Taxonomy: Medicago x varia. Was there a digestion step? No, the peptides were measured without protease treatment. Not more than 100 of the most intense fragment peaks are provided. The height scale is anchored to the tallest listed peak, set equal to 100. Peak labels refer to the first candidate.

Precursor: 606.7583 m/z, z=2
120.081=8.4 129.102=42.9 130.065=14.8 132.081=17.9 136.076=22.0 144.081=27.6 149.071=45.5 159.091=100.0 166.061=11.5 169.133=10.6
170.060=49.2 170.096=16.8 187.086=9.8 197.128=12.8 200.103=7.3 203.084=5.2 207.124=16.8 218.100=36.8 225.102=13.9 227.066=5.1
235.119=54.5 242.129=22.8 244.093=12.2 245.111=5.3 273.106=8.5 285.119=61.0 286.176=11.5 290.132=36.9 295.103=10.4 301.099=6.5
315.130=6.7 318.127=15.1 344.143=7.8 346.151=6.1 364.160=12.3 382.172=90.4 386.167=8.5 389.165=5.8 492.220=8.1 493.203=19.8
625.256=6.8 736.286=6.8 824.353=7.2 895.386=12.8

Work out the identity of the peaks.
285.119 -> y2 +HE, 382.172 -> y3 +P, 625.256 -> y5 +DQ, 824.353 -> y7 +AQ, 895.386 -> y8 +A, 318.127 -> b2 +WM, 389.165 -> b3 +A, 364.160 -> y3-H2O, 492.220 -> y4-H2O, 493.203 -> y4-NH3, 736.286 -> y6-NH3, 290.132 -> a2, 200.103 -> internal-AQ, 203.084 -> internal-MA, 207.124 -> internal-PH-CO, 235.119 -> internal-PH, 244.093 -> internal-QD, 315.130 -> internal-AQD, 386.167 -> internal-AAQD, 159.091 -> imm(W)

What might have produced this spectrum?
WMAAQDQPHE
How sure: high

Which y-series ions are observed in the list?
y2, y3, y5, y7 and y8.

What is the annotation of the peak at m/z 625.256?
m/z 625.256 corresponds to y5, i.e. the last 5 residues (DQPHE), charge 1+.

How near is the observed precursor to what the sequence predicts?
The m/z should be 606.7588 in theory, so the error is -0.7 ppm.

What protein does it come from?
Photosystem II D2 protein (psbD, A0A109RSY0, Medicago sativa), residues 329 to 338; number of other genes with the same peptide: 2.